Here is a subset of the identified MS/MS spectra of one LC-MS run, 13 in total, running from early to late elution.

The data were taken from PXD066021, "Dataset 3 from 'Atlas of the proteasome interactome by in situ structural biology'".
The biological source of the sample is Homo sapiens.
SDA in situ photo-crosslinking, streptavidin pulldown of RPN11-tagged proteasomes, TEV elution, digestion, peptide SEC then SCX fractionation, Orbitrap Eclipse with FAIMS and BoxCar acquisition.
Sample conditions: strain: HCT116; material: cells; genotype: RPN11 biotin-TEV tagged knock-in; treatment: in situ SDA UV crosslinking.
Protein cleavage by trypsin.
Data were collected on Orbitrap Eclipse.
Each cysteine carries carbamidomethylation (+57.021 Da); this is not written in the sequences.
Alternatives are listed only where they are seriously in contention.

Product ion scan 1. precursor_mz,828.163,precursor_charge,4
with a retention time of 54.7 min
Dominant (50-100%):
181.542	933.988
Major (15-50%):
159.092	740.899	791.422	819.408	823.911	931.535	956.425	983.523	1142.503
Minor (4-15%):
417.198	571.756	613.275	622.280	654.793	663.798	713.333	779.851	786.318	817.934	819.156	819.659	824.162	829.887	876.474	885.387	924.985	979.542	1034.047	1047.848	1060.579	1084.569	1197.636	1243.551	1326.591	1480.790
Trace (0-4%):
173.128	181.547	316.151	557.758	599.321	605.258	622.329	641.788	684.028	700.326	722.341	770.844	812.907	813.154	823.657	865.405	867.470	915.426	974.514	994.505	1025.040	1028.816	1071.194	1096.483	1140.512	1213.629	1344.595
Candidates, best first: {"VACGSSHSVAWTTVDVATPSVHEPVLFQTAR": "90%"}
Modifications: only the fixed ones; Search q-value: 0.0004; Organism: Homo sapiens; Measured neutral mass: 3308.623 Da; Order taken from the database: V1-S8, V16-A17, P19-V21, P24-L26, F27-R31
Peak annotations: 159.092 (imm W), 316.151 (int(TVD)), 417.198 (int(TTVD)), 571.756 (b11²⁺), 599.321 (y10²⁺), 613.275 (b12-H2O²⁺), 622.280 (b12²⁺), 622.329 (y5), 663.798 (b13-H2O²⁺), 713.333 (b14-H2O²⁺), 722.341 (b14²⁺), 740.899 (y13²⁺), 770.844 (b15-H2O²⁺), 779.851 (b15²⁺), 786.318 (b8), 791.422 (y14²⁺), 817.934 (y15-H2O²⁺), 823.657 (p-H2O⁴⁺), 823.911 (p-NH3⁴⁺), 824.162 (p-NH3⁴⁺ 13C), 867.470 (y16-H2O²⁺), 876.474 (y16²⁺), 885.387 (b9), 915.426 (b18²⁺), 924.985 (y17-H2O²⁺), 931.535 (y8), 933.988 (y17²⁺), 956.425 (b10), 974.514 (y18-H2O²⁺), 983.523 (y18²⁺), 1025.040 (y19-H2O²⁺), 1034.047 (y19²⁺), 1060.579 (y9), 1084.569 (y20²⁺), 1142.503 (b11), 1197.636 (y10), 1243.551 (b12), 1326.591 (b13-H2O), 1344.595 (b13), 1480.790 (y13)

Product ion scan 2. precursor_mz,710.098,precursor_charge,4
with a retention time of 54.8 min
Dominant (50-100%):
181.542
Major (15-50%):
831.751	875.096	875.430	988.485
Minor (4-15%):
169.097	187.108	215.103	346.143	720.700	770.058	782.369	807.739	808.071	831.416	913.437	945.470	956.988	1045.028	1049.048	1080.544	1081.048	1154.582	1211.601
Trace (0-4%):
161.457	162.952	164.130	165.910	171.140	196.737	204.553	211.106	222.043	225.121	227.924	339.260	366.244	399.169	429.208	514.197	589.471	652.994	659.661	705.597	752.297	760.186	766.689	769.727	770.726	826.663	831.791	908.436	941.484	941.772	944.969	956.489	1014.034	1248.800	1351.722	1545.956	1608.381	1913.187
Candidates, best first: {"VDMANFAISSIRPHLM(ox)QQSVEYER": "90%"}
Modifications: oxidation on M16; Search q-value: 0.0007; Organism: Homo sapiens; Measured neutral mass: 2836.363 Da; Order taken from the database: S10-Q18, S19-R24
Peak annotations: 187.108 (a2), 215.103 (b2), 346.143 (b3), 399.169 (b4-H2O), 514.197 (b5-NH3), 705.597 (p-H2O⁴⁺), 720.700 (y18³⁺), 769.727 (y19³⁺), 782.369 (y6), 807.739 (y20³⁺), 831.416 (y21³⁺), 831.751 (y21³⁺ 13C), 875.096 (y22³⁺), 875.430 (y22³⁺ 13C), 913.437 (y23³⁺), 944.969 (y15²⁺), 945.470 (y15²⁺ 13C), 956.489 (y16-CH4SO²⁺), 956.988 (y16-CH4SO²⁺ 13C), 988.485 (y16²⁺), 1045.028 (y17²⁺), 1080.544 (y18²⁺), 1081.048 (y18²⁺ 13C)

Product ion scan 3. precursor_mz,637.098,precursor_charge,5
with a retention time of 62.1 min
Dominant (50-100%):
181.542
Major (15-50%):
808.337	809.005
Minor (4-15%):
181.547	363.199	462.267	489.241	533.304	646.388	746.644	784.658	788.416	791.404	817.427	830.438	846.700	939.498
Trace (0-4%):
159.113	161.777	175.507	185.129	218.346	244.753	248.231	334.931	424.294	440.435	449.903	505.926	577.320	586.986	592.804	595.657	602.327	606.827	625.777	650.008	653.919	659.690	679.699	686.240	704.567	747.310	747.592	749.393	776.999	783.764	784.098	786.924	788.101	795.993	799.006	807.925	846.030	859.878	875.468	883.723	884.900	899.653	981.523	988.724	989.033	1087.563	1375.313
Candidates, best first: {"DGCMHCDADGLHSLSYHPALNAILAVTSR": "90%"}
Modifications: only the fixed ones; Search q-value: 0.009; Organism: Homo sapiens; Measured neutral mass: 3180.454 Da; Order taken from the database: D1-L20, T27-R29
Peak annotations: 363.199 (y3), 462.267 (y4), 533.304 (y5), 646.388 (y6), 746.644 (b20³⁺), 784.658 (b21³⁺), 808.337 (b22³⁺), 846.030 (b23³⁺), 883.723 (b24³⁺)

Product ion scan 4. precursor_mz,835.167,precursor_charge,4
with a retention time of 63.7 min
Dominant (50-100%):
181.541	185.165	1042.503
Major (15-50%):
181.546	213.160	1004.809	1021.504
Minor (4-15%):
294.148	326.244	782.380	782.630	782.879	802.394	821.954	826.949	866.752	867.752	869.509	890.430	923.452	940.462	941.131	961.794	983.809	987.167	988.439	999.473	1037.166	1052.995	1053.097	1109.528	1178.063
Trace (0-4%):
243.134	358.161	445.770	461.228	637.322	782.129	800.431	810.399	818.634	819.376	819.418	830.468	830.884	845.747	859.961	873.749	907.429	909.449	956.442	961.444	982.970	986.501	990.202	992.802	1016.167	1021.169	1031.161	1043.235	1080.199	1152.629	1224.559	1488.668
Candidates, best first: {"VILEDVAMLHIKPDQFTYTSDHFETIM(ox)K": "90%"}
Modifications: oxidation on M27; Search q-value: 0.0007; Organism: Homo sapiens; Measured neutral mass: 3336.639 Da; Order taken from the database: M8-K12, P13-F16, T17-Y18, T19-D21, H22-F23, E24-I26, M27-K28
Peak annotations: 185.165 (a2), 213.160 (b2), 294.148 (y2), 326.244 (b3), 358.161 (int(LED)), 461.228 (y7²⁺), 637.322 (y5), 782.129 (y26⁴⁺), 782.380 (y26⁴⁺ 13C), 782.630 (y26⁴⁺ 13C2), 782.879 (y26⁴⁺ 13C3), 810.399 (y27⁴⁺), 866.752 (y21³⁺), 890.430 (y22³⁺), 923.452 (y23³⁺), 956.442 (y16-CH4SO²⁺), 961.794 (y24³⁺), 988.439 (y16²⁺), 1004.809 (y25³⁺), 1042.503 (y26³⁺), 1080.199 (y27³⁺), 1224.559 (y10), 1488.668 (y12)

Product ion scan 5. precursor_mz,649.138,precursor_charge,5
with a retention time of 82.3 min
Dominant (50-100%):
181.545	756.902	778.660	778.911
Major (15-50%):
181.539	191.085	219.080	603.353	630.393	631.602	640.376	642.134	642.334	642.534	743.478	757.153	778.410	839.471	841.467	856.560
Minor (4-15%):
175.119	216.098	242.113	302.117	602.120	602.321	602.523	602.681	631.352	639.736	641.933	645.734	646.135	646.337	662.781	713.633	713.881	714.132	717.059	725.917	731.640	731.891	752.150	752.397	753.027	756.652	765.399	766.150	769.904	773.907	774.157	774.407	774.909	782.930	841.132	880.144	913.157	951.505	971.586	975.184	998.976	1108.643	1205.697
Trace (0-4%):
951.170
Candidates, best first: {"MSTANTDPFKDDLKIDLMPHDLITQLLR": "99%"}
Modifications: none; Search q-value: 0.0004; Organism: Homo sapiens; Measured neutral mass: 3240.654 Da; Order taken from the database: M1-S2, T3-A4, T6-D7, P8-K10, D16-M18, T24-L27
Peak annotations: 175.119 (y1), 191.085 (a2), 219.080 (b2), 302.117 (b3-H2O), 602.681 (y15³⁺), 603.353 (y10²⁺), 630.393 (y5), 640.376 (y16³⁺), 645.734 (p-NH3⁵⁺), 717.059 (y18³⁺), 743.478 (y6), 782.930 (y13²⁺), 839.471 (y14²⁺), 841.132 (y21³⁺), 841.467 (y21³⁺ 13C), 856.560 (y7), 913.157 (y23³⁺), 951.170 (y24³⁺), 951.505 (y24³⁺ 13C), 971.586 (y8), 1108.643 (y9), 1205.697 (y10)

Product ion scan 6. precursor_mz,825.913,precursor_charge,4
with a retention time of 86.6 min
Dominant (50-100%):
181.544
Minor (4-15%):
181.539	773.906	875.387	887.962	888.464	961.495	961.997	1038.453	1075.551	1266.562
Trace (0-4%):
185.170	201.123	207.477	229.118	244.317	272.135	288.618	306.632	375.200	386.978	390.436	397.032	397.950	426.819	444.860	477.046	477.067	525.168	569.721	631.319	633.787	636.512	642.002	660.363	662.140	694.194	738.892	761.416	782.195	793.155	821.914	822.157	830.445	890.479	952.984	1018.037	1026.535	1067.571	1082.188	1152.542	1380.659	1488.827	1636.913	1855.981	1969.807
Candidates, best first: {"DRYPVEDYLDLFDLAAHQIHQGLQASSAK": "90%"}
Modifications: none; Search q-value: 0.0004; Organism: Homo sapiens; Measured neutral mass: 3299.623 Da; Order taken from the database: D1-R2, Y3-V5, E6-D7, A15-I19, H20-Q21, G22-K29
Peak annotations: 201.123 (y2-NH3), 272.135 (b2), 631.319 (b5), 633.787 (b10²⁺), 761.416 (y8), 773.906 (y15²⁺), 830.445 (y16²⁺), 875.387 (b7), 887.962 (y17²⁺), 888.464 (y17²⁺ 13C), 952.984 (y18-NH3²⁺), 961.495 (y18²⁺), 961.997 (y18²⁺ 13C), 1018.037 (y19²⁺), 1026.535 (y10), 1038.453 (b8), 1075.551 (y20²⁺), 1266.562 (b10)

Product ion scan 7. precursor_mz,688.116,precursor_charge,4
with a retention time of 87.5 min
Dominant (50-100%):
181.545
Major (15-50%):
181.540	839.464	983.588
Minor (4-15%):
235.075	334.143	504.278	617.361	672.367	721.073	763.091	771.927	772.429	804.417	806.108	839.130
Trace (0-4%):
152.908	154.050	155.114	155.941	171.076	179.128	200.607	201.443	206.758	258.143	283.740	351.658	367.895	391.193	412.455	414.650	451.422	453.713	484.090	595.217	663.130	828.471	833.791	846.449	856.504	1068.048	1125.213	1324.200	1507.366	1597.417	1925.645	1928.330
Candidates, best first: {"SM(ox)VEQLDKFLNDTTKPVGLLLSER": "90%"}
Modifications: oxidation on M2; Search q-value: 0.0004; Organism: Homo sapiens; Measured neutral mass: 2748.435 Da; Order taken from the database: S1-M2, Q5-F9, N11-K15, P16-L19, S22-R24
Peak annotations: 171.076 (b2-CH4SO), 235.075 (b2), 334.143 (b3), 391.193 (y3), 504.278 (y4), 617.361 (y5), 763.091 (y20³⁺), 771.927 (y14²⁺), 772.429 (y14²⁺ 13C), 806.108 (y21³⁺), 828.471 (y15²⁺), 839.130 (y22³⁺), 983.588 (y9)

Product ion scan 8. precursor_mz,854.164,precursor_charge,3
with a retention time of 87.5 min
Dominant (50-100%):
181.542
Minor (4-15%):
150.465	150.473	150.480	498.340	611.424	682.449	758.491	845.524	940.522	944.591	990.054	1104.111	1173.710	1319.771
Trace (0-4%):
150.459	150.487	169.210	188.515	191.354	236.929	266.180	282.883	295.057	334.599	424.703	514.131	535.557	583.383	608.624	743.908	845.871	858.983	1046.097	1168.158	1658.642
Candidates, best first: {"LLKDIVTESNKFDLVSFIPLLR": "90%"}
Modifications: none; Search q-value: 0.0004; Organism: Homo sapiens; Measured neutral mass: 2559.470 Da; Order taken from the database: L1-D4, T7-K11, F12-L14, P19-R22
Peak annotations: 498.340 (y4), 583.383 (b5), 611.424 (y5), 682.449 (b6), 758.491 (y6), 845.524 (y7), 944.591 (y8), 1046.097 (y18²⁺), 1319.771 (y11)

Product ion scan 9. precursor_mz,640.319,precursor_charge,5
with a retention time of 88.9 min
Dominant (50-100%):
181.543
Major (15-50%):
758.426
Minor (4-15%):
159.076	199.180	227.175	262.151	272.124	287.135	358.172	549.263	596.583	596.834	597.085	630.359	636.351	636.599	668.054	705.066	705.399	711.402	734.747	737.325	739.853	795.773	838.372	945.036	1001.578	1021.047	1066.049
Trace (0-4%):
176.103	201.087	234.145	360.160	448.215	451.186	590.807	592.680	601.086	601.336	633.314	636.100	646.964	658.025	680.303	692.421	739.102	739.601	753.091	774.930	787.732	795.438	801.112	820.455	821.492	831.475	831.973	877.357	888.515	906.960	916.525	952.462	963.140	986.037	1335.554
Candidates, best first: {"LLDSSTVTHLFKITENIGCVMTGMTADSR": "90%"}
Modifications: only the fixed ones; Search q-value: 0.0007; Organism: Homo sapiens; Measured neutral mass: 3196.559 Da; Order taken from the database: D3-M21, A26-D27, S28-R29
Peak annotations: 199.180 (a2), 227.175 (b2), 262.151 (y2), 360.160 (y7-H2O²⁺), 448.215 (y4), 549.263 (y5), 680.303 (y6), 737.325 (y7), 838.372 (y8)

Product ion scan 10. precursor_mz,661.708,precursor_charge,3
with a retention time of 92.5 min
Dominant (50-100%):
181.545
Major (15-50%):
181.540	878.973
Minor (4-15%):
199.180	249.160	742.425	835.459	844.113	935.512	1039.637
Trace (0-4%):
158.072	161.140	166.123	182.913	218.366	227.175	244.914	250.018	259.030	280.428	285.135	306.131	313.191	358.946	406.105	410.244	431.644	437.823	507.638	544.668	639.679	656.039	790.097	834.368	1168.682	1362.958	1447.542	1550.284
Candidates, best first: {"ILSGEMAIELHLQFLIR": "90%"}
Modifications: none; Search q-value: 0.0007; Organism: Homo sapiens; Measured neutral mass: 1982.102 Da; Order taken from the database: G4-E5, M6-I8, L10-R17
Peak annotations: 199.180 (a2), 227.175 (b2), 742.425 (y12²⁺), 835.459 (y14²⁺), 878.973 (y15²⁺), 935.512 (y16²⁺), 1039.637 (y8), 1168.682 (y9)

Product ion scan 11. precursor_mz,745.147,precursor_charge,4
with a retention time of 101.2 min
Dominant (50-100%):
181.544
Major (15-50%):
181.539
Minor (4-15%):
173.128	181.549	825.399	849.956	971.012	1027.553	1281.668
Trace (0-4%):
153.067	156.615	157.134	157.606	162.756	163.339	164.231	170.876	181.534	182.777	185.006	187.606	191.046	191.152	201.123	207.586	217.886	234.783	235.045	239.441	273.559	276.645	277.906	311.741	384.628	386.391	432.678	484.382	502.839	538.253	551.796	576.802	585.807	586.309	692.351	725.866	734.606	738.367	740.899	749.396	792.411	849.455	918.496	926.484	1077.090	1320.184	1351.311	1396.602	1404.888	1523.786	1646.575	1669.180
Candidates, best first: {"SLAQEALRDVLSYHIPFLVSSIEDFK": "90%"}
Modifications: none; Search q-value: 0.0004; Organism: Homo sapiens; Measured neutral mass: 2976.559 Da; Order taken from the database: S1-L2, A3-H14, P16-F17, S21-I22, E23-K26
Peak annotations: 173.128 (a2), 201.123 (b2), 538.253 (y4), 738.367 (y6), 792.411 (b14²⁺), 825.399 (y7), 926.484 (y24³⁺), 971.012 (b17²⁺), 1027.553 (b18²⁺), 1077.090 (b19²⁺), 1281.668 (y11)

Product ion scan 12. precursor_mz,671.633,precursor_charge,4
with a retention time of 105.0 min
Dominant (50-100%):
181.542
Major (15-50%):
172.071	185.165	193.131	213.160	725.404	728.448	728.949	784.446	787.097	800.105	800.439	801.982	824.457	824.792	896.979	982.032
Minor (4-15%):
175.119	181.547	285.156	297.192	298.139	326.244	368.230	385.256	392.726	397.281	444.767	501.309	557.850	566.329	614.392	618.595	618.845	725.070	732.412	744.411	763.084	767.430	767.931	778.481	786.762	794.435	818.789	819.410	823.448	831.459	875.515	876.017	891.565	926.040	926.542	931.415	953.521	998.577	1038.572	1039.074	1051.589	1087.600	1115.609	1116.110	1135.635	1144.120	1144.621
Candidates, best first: {"LVLAGGPLGLMQAVLDHTIPYLHVR": "99%"}
Modifications: none; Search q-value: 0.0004; Organism: Homo sapiens; Measured neutral mass: 2682.503 Da; Order taken from the database: L1-V2, A13-D16, T18-I19, P20-V24
Peak annotations: 175.119 (y1), 185.165 (a2), 213.160 (b2), 326.244 (b3), 392.726 (y6²⁺), 397.281 (b4), 618.595 (y23⁴⁺), 618.845 (y23⁴⁺ 13C), 725.070 (y19³⁺), 725.404 (y19³⁺ 13C), 763.084 (y21³⁺), 767.430 (y13²⁺), 767.931 (y13²⁺ 13C), 778.481 (b9), 784.446 (y6), 786.762 (y22³⁺), 787.097 (y22³⁺ 13C), 824.457 (y23³⁺), 824.792 (y23³⁺ 13C), 831.459 (y14²⁺), 891.565 (b10), 896.979 (y15²⁺), 953.521 (y16²⁺), 982.032 (y17²⁺), 998.577 (y8), 1038.572 (y18²⁺), 1039.074 (y18²⁺ 13C), 1115.609 (y20²⁺), 1116.110 (y20²⁺ 13C), 1135.635 (y9), 1144.120 (y21²⁺), 1144.621 (y21²⁺ 13C)

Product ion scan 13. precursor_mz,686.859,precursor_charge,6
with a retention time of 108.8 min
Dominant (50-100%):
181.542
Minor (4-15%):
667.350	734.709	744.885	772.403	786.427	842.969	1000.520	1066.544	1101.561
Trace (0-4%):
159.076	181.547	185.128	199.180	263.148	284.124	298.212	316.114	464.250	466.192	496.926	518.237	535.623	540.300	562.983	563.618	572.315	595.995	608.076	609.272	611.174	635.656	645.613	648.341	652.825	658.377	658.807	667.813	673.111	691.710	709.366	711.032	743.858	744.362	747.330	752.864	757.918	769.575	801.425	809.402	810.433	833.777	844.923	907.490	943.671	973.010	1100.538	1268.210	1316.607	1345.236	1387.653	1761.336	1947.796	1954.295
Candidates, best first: {"EAPADMGAHQGVAVLGIALIAMGEEIGAEMALRTFGHLLR": "90%"}
Modifications: none; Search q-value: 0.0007; Organism: Homo sapiens; Measured neutral mass: 4115.110 Da; Order taken from the database: E1-V14, L15-G16, A28-R40
Peak annotations: 284.124 (int(PAD)), 298.212 (int(IAL)), 316.114 (int(GEE)), 466.192 (b5-H2O), 609.272 (b13-H2O²⁺), 648.341 (y17³⁺), 658.807 (b14-H2O²⁺), 667.350 (y18³⁺), 667.813 (b14²⁺), 711.032 (y19³⁺), 734.709 (y20³⁺), 743.858 (b16-H2O²⁺), 744.362 (b16-H2O²⁺ 13C), 752.864 (b16²⁺), 757.918 (y13²⁺), 772.403 (y21³⁺), 786.427 (y14²⁺), 809.402 (b17²⁺), 833.777 (y23³⁺), 842.969 (y15²⁺), 844.923 (b18²⁺), 907.490 (y16²⁺), 1000.520 (y18²⁺), 1101.561 (y20²⁺), 1316.607 (b14-H2O)